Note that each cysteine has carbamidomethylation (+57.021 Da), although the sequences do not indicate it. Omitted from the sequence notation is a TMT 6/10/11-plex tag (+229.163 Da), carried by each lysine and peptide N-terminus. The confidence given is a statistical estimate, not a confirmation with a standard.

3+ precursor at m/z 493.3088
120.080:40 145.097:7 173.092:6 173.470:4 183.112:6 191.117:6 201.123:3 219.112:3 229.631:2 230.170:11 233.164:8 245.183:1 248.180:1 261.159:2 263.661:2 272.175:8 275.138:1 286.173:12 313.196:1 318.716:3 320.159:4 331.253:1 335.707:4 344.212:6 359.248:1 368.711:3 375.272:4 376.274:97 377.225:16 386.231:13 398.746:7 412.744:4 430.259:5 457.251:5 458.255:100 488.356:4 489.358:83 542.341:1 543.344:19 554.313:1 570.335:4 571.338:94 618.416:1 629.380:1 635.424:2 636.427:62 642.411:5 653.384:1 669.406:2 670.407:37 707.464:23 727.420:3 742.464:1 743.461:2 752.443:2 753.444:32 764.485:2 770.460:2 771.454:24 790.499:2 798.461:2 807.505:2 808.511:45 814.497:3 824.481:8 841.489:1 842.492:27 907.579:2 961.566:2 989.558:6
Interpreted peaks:
ion	m/z
F immonium	120.08
int TA-CO	145.10
int TA	173.09
int VT-H2O	183.11
int AF-CO	191.12
int VT	201.12
int AF	219.11
tag ion	230.17
int FL-CO	233.16
y2^2+	245.18
int FL	261.16
y3^2+	318.72
int TAF	320.16
b1	344.21
y1-NH3	359.25
y1	376.27
a2	430.26
b2	458.26
y2	489.36
a3	543.34
b3-NH3	554.31
b3	571.34
y3-H2O	618.42
y3	636.43
a4	642.41
b4-NH3	653.38
b4	670.41
y4	707.46
a5	743.46
b5-H2O	753.44
b5	771.45
y5-H2O	790.50
y5	808.51
a6	814.50
b6-H2O	824.48
b6	842.49
y6	907.58
a7	961.57
b7	989.56
Hits:
- NNLVTAFLK (prob. 99%)
Modifications: only the fixed ones; Molecular formula: C63[13C]8H118N14[15N]2O17; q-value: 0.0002; Protein match: Uncharacterized protein (CTHT_0048650, G0SB26); Observed mass: 1476.905 Da; Order taken from the database: none

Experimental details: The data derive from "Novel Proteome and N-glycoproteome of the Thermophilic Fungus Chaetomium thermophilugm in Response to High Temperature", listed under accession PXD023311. Species: Thermochaetoides thermophila. Experimental condition: strain: CGMCC 3.17990; material: mycelium; medium: CCM medium; time: 3 days growth; temperature: 30, 50 and 55 °C mixed in one TMT set; fraction: 14. Protease: trypsin. The peptide ions were fragmented by HCD; the mass spectrometer was Q Exactive Plus.